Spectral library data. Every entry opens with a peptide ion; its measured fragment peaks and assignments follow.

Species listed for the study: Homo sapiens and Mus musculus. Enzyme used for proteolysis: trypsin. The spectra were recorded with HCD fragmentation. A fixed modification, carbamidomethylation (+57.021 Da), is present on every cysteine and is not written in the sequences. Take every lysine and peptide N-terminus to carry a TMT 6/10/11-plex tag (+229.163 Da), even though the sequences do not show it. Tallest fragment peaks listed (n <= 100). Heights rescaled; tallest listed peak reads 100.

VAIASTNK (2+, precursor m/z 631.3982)
	110.07 [1]
	158.09 [1]
	173.15 [2]
	175.12 [4]
	175.16 [2]
	176.16 [2]
	186.15 [2]
	188.16 [4]
	215.11 [1]
	216.10 [2]
	229.16 [2]
	230.17 [63] tag ion
	248.18 [4]
	273.21 [2]
	287.19 [3]
	301.24 [18] a(1)
	325.16 [1]
	328.25 [1]
	329.24 [23] b(1)
	330.24 [1]
	331.22 [1]
	358.26 [13] y(1)-H2O
	365.17 [2]
	372.28 [4] a(2)
	376.28 [10] y(1)
	386.26 [4]
	400.28 [25] b(2)
	430.20 [1]
	459.27 [2]
	469.30 [1]
	485.36 [4] a(3)
	490.32 [6] y(2)
	513.36 [15] b(3)
	533.30 [1]
	546.30 [1]
	558.33 [3]
	560.40 [2]
	564.82 [6]
	578.84 [3]
	582.38 [2]
	584.40 [13] b(4)
	590.85 [3]
	591.36 [9] y(3)
	599.36 [6]
	599.86 [100]
	609.38 [2]
	617.34 [2]
	622.39 [3] p-H2O^2
	622.88 [3] p-NH3^2
	624.35 [6]
	643.43 [1] a(5)
	646.37 [2]
	653.42 [8] b(5)-H2O
	671.43 [5] b(5)
	678.40 [12] y(4)
	704.43 [2]
	705.41 [1]
	717.42 [2]
	730.42 [2]
	743.39 [1]
	749.43 [18] y(5)
	752.49 [4]
	754.46 [1] b(6)-H2O
	756.40 [1]
	772.48 [2]
	813.45 [5]
	839.52 [1]
	862.52 [8] y(6)
	869.49 [1] b(7)-NH3
	886.52 [3] b(7)
	887.51 [3]
	904.52 [3]
	912.52 [2]
	915.53 [1]
	933.55 [17] y(7)
	969.54 [2]
	1024.56 [1]
	1032.62 [5]
	1040.59 [5]
	1041.58 [8]
	1044.59 [6]
	1086.64 [2]
	1087.65 [2]
	1090.63 [1]
	1103.65 [8]
	1104.66 [16]
	1107.66 [11]
Confidence: firm

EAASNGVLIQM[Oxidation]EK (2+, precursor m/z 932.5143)
	149.35 [5]
	188.16 [8]
	230.17 [94] tag ion
	255.59 [5]
	273.21 [12]
	331.22 [15] a(1)
	359.21 [28] b(1)
	376.27 [48] y(1)
	402.50 [6]
	429.27 [10]
	430.25 [21] b(2)
	501.29 [22] b(3)
	505.32 [13] y(2)
	544.29 [20]
	586.41 [33]
	588.34 [29]
	672.34 [8]
	683.07 [6]
	697.45 [8]
	699.39 [7]
	702.36 [14] b(5)
	715.37 [6]
	716.41 [24] y(4)-CH4SO
	743.39 [10]
	759.38 [32] b(6)
	829.49 [19] y(5)-CH4SO
	830.46 [15] a(7)
	857.48 [11]
	858.45 [38] b(7)
	891.51 [8]
	900.50 [100]
	942.57 [19]
	955.45 [8]
	971.53 [36] b(8)
	1004.30 [7]
	1057.58 [7]
	1084.62 [22] b(9)
	1098.68 [9]
	1212.69 [14]
	1214.55 [9]
	1424.71 [8]
	1641.85 [12]
	1642.88 [17]
Confidence: firm

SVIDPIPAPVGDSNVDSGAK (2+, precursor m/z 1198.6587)
	116.02 [1]
	169.10 [2] internal PA
	169.13 [3]
	173.15 [2]
	175.15 [1]
	178.30 [5]
	183.15 [2]
	188.16 [2]
	208.79 [1]
	230.17 [29] tag ion
	254.15 [2] internal PVG
	266.97 [1]
	289.21 [5] a(1)
	307.10 [2]
	317.20 [23] b(1)
	343.26 [2]
	369.18 [4] internal PVGD
	376.28 [14] y(1)
	388.27 [15] a(2)
	398.26 [2] b(2)-H2O
	415.28 [2]
	416.27 [40] b(2)
	447.31 [5] y(2)
	465.41 [2]
	501.36 [6] a(3)
	504.33 [7] y(3)
	505.97 [2]
	529.35 [18] b(3)
	546.38 [2]
	572.40 [4]
	591.37 [30] y(4)
	626.37 [3] b(4)-H2O
	643.38 [3]
	644.38 [100] b(4)
	653.45 [3]
	687.86 [3] y(12)^2
	688.36 [5]
	706.39 [9] y(5)
	741.43 [18] b(5)
	772.41 [3]
	784.35 [3]
	805.46 [7] y(6)
	826.52 [9] a(6)
	854.52 [18] b(6)
	919.51 [3] y(7)
	921.49 [3]
	1006.53 [14] y(8)
	1022.61 [5] b(8)
	1121.57 [2] y(9)
	1122.55 [3]
	1178.58 [8] y(10)
	1357.68 [4] y(12)-NH3
	1374.70 [14] y(12)
	1375.71 [17] y(12)+i
	1446.73 [3]
	1524.79 [2] y(14)-H2O
	1525.80 [3] y(14)-H2O+i
	1542.80 [16] y(14)
	1543.79 [28] y(14)+i
	1752.93 [4] y(16)
	1753.93 [11]
	1754.96 [2]
Confidence: firm

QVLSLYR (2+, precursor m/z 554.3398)
	110.07 [30]
	112.09 [5] imm. R-NH3
	116.07 [4]
	120.08 [10]
	136.08 [35] imm. Y
	157.11 [3] y(1)-H2O
	158.09 [15] y(1)-NH3
	173.15 [5]
	175.12 [71] y(1)
	175.16 [4]
	176.16 [6]
	185.16 [4]
	186.15 [3]
	188.16 [9]
	201.12 [3]
	206.09 [12]
	229.17 [3]
	230.17 [95] tag ion
	247.20 [4]
	248.15 [3]
	248.18 [21]
	249.16 [4]
	262.15 [4]
	269.67 [11]
	273.21 [3]
	277.15 [3]
	283.67 [8]
	305.19 [4]
	315.26 [5]
	320.20 [5]
	321.16 [25] y(2)-NH3
	329.21 [5]
	330.23 [16] a(1)
	331.22 [4]
	338.18 [7] y(2)
	341.18 [18]
	343.25 [6]
	358.23 [39] b(1)
	359.21 [10]
	367.23 [4]
	369.69 [30]
	372.25 [3]
	376.28 [43]
	377.23 [4]
	384.20 [8]
	389.20 [7]
	398.20 [100]
	425.72 [4]
	429.27 [16]
	433.30 [4]
	434.23 [4]
	447.31 [4]
	449.72 [11]
	451.27 [4] y(3)
	457.30 [30] b(2)
	460.22 [6]
	463.72 [7]
	487.61 [4]
	491.61 [4]
	493.62 [6]
	496.29 [3]
	497.62 [5]
	505.31 [6]
	521.28 [3] y(4)-NH3
	522.34 [4]
	523.34 [36]
	531.33 [3]
	532.65 [4]
	532.98 [9]
	533.33 [3]
	538.30 [11] y(4)
	539.33 [3]
	542.38 [3] a(3)
	545.33 [14] p-H2O^2
	545.83 [13] p-NH3^2
	570.38 [31] b(3)
	572.34 [3]
	622.41 [24]
	629.42 [4] a(4)
	639.40 [17] b(4)-H2O
	642.37 [3]
	651.38 [13] y(5)
	657.41 [65] b(4)
	720.40 [5]
	733.42 [3] y(6)-NH3
	735.50 [6]
	742.50 [8] a(5)
	750.45 [23] y(6)
	752.48 [16] b(5)-H2O
	765.44 [5]
	770.49 [28] b(5)
	795.39 [8]
	878.51 [20]
	905.55 [5]
	926.43 [4]
	932.53 [7]
	933.54 [15]
	934.53 [9]
	949.54 [32]
	950.54 [77]
Confidence: firm

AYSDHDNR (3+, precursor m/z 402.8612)
	110.07 [100] imm. H
	112.09 [7] imm. R-NH3
	116.07 [4]
	134.70 [4]
	136.07 [43] imm. Y
	149.30 [4]
	152.95 [9]
	158.09 [14] y(1)-NH3
	170.96 [13]
	171.14 [46]
	175.12 [56] y(1)
	188.54 [3]
	230.08 [5] internal DN
	230.17 [62] tag ion
	230.96 [14]
	238.08 [6]
	248.18 [28]
	253.09 [16] internal DH
	255.11 [11]
	264.94 [19]
	268.42 [4]
	271.13 [17] y(4)^2
	272.13 [28] y(2)-NH3
	273.21 [23] a(1)
	274.22 [4]
	289.16 [96] y(2)
	301.21 [60] b(1)
	320.13 [6] y(5)-NH3^2
	324.94 [5]
	339.23 [5]
	363.25 [5]
	374.22 [5]
	375.20 [4]
	379.19 [13]
	387.16 [8] y(3)-NH3
	436.27 [16] a(2)
	459.71 [7] b(6)^2
	461.25 [9]
	464.27 [29] b(2)
	523.31 [7] a(3)
	532.33 [7]
	533.29 [7] b(3)-H2O
	541.24 [21] y(4)
	551.30 [12] b(3)
	560.32 [9]
	578.27 [5]
	594.34 [11]
	647.35 [8]
	648.34 [12]
	650.36 [9]
	651.35 [5]
	656.27 [6] y(5)
	666.33 [50] b(4)
	743.30 [5] y(6)
Confidence: firm

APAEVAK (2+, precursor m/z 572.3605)
	110.07 [1]
	141.10 [3] internal PA-CO
	169.10 [7] internal PA
	173.15 [4]
	175.12 [5]
	175.16 [5]
	176.16 [5]
	186.15 [3]
	188.16 [5]
	213.09 [1]
	229.17 [2]
	229.19 [2]
	230.11 [2]
	230.17 [100] tag ion
	248.18 [2]
	258.11 [2]
	273.21 [58] a(1)
	298.14 [13] internal PAE
	301.21 [82] b(1)
	315.26 [4]
	343.25 [9]
	345.20 [2]
	358.23 [1]
	359.25 [1] y(1)-NH3
	369.17 [1]
	369.21 [2]
	372.24 [1]
	376.28 [46] y(1)
	397.21 [5] internal PAEV
	398.26 [3] b(2)
	415.25 [1]
	422.26 [5] y(6)^2
	429.27 [1]
	430.29 [1] y(2)-NH3
	440.25 [2]
	441.30 [2] a(3)
	445.30 [1]
	447.31 [28] y(2)
	458.29 [2]
	459.15 [2]
	459.31 [3]
	468.25 [3] internal PAEVA
	469.30 [4] b(3)
	471.31 [1]
	473.33 [2]
	508.77 [2]
	510.30 [1]
	515.30 [1]
	518.30 [1]
	519.27 [3]
	523.31 [1]
	530.32 [3]
	538.34 [1]
	538.82 [3]
	539.32 [18]
	540.30 [1]
	540.80 [8]
	546.38 [20] y(3)
	555.33 [2]
	558.31 [4]
	558.38 [1]
	563.35 [2] p-H2O^2
	563.85 [1] p-NH3^2
	570.34 [3] a(4)
	586.41 [5]
	598.34 [19] b(4)
	604.35 [2]
	605.35 [2]
	614.35 [2]
	632.34 [3]
	633.35 [4]
	657.41 [2] y(4)-H2O
	669.41 [2] a(5)
	675.42 [13] y(4)
	676.40 [4]
	677.39 [1]
	685.39 [3]
	686.39 [4]
	689.40 [3]
	693.38 [1]
	697.41 [10] b(5)
	701.37 [1]
	702.37 [2]
	740.45 [1] a(6)
	746.46 [9] y(5)
	759.43 [1]
	767.35 [1]
	768.45 [5] b(6)
	786.45 [4]
	825.50 [2] y(6)-H2O
	843.51 [73] y(6)
	914.55 [11]
	920.51 [1]
	923.48 [1]
	968.57 [2]
	969.55 [2]
	971.57 [1]
	985.59 [14]
	986.59 [29]
	989.59 [18]
Confidence: firm